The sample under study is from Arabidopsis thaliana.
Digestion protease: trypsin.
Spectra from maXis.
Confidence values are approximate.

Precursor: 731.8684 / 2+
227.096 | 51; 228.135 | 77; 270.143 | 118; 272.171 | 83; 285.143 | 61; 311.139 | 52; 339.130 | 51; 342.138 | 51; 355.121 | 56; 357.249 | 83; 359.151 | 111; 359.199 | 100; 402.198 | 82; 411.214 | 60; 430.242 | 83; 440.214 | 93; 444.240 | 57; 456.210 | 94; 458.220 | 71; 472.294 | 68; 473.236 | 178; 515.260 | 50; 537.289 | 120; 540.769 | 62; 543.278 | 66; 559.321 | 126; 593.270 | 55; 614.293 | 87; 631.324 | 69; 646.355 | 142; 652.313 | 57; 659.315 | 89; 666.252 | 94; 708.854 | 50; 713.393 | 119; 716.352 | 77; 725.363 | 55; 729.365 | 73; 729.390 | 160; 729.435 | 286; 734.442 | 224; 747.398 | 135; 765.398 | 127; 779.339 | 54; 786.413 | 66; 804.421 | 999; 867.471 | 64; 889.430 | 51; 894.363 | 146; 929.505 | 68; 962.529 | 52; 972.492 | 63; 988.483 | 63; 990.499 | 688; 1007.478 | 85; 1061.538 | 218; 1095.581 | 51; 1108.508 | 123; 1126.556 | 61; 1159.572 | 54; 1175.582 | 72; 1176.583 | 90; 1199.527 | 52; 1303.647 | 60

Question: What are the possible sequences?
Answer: SSLNAWGTSSLSPR 99%

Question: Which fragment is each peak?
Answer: 272.171 y(2) +PR | 559.321 y(5) +SLS | 646.355 y(6) +S | 747.398 y(7) +T | 804.421 y(8) +G | 990.499 y(9) +W | 1061.538 y(10) +A | 1175.582 y(11) +N | 402.198 b(4) | 473.236 b(5) +A | 659.315 b(6) +W | 729.390 y(7)-H2O | 786.413 y(8)-H2O | 972.492 y(9)-H2O | 270.143 b(3)-H2O | 456.210 b(5)-NH3 | 631.324 a(6) | 228.135 LN internal | 1176.583 y(11) isotope

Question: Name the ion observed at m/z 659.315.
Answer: Assignment for m/z 659.315: b(6), i.e. the first 6 residues (SSLNAW), charge 1+.